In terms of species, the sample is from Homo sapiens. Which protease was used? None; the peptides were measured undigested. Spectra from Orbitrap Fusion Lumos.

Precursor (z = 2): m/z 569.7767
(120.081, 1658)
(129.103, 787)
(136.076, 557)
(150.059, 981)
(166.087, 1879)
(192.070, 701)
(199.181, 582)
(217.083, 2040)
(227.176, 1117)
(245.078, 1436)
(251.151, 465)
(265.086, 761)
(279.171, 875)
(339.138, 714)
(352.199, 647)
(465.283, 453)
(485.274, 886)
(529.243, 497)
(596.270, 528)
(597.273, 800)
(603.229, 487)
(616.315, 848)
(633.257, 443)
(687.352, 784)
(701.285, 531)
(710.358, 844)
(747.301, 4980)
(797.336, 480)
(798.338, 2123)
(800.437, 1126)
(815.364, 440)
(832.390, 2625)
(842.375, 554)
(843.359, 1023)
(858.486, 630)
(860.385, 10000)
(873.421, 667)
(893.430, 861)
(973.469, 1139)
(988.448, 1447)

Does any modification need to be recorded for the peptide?
No reportable modification.

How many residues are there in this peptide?
Peptide length = 9 residues.

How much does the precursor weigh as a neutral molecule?
The m/z less the proton mass (1.00728), all multiplied by 2, is 1137.539 Da.

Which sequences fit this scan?
DEMKENIIF - high

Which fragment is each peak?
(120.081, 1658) imm F
(129.103, 787) ?
(136.076, 557) ?
(150.059, 981) ?
(166.087, 1879) y1
(192.070, 701) ?
(199.181, 582) internal-II-28
(217.083, 2040) a2
(227.176, 1117) internal-II
(245.078, 1436) b2
(251.151, 465) ?
(265.086, 761) ?
(279.171, 875) y2
(339.138, 714) ?
(352.199, 647) ?
(465.283, 453) ?
(485.274, 886) internal-KENI
(529.243, 497) ?
(596.270, 528) ?
(597.273, 800) ?
(603.229, 487) ?
(616.315, 848) ?
(633.257, 443) b5
(687.352, 784) ?
(701.285, 531) ?
(710.358, 844) ?
(747.301, 4980) b6
(797.336, 480) ?
(798.338, 2123) ?
(800.437, 1126) ?
(815.364, 440) ?
(832.390, 2625) a7
(842.375, 554) b7-18
(843.359, 1023) b7-17
(858.486, 630) ?
(860.385, 10000) b7
(873.421, 667) ?
(893.430, 861) ?
(973.469, 1139) b8
(988.448, 1447) ?

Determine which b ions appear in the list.
b2, b5, b6, b7 and b8.

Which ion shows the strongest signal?
m/z 860.385 corresponds to b7, i.e. the first 7 residues (DEMKENI), charge 1+.

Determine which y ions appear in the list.
y1 and y2.

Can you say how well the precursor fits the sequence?
Theoretical m/z = 569.7761, thus error = +1.1 ppm.